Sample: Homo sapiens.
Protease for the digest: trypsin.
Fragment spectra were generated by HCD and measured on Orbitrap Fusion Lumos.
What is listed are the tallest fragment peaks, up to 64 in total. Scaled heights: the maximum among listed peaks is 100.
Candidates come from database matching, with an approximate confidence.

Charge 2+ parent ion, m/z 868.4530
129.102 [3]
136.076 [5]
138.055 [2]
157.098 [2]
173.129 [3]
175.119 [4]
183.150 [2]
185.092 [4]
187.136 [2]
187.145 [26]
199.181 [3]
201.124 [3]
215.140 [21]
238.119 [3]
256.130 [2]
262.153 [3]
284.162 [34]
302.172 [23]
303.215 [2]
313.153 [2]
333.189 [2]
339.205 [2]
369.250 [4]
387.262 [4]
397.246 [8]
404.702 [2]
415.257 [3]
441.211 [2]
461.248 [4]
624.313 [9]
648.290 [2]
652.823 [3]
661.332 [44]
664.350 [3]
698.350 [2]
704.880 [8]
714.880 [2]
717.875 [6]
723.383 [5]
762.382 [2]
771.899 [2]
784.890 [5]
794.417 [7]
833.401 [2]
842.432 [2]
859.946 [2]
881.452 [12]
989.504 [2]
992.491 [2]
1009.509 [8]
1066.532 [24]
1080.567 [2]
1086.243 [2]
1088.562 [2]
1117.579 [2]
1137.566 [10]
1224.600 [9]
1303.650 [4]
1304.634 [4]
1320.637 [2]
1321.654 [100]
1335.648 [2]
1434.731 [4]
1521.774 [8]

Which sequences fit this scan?
TISLPSAGQSAVYQASR, 0.99

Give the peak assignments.
136.08 (immonium Y), 157.10 (int. PS-28), 173.13 (int. IS-28), 175.12 (y1), 185.09 (int. PS), 187.15 (a2), 201.12 (int. IS), 215.14 (b2), 238.12 (int. PSA-18), 256.13 (int. PSA), 262.15 (y2), 284.16 (b3-18), 302.17 (b3), 313.15 (int. PSAG), 333.19 (y3), 387.26 (a4), 397.25 (b4-18), 415.26 (b4), 441.21 (int. PSAGQ), 461.25 (y4), 624.31 (y5), 652.82 (y13-17^2+), 661.33 (y13^2+), 717.88 (y14^2+), 723.38 (y6), 794.42 (y7), 859.95 (precursor-17^2+), 881.45 (y8), 992.49 (y9-17), 1009.51 (y9), 1066.53 (y10), 1137.57 (y11), 1224.60 (y12), 1303.65 (y13-18), 1304.63 (y13-17), 1321.65 (y13), 1434.73 (y14), 1521.77 (y15)

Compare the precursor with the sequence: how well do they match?
With a calculated m/z of 868.4523, the error comes to +0.8 ppm.

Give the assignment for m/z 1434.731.
Identity of m/z 1434.731: y14 - the last 14 residues (LPSAGQSAVYQASR), charge 1+.

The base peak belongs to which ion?
The signal at m/z 1321.654 corresponds to y13, namely the last 13 residues (PSAGQSAVYQASR), charge 1+.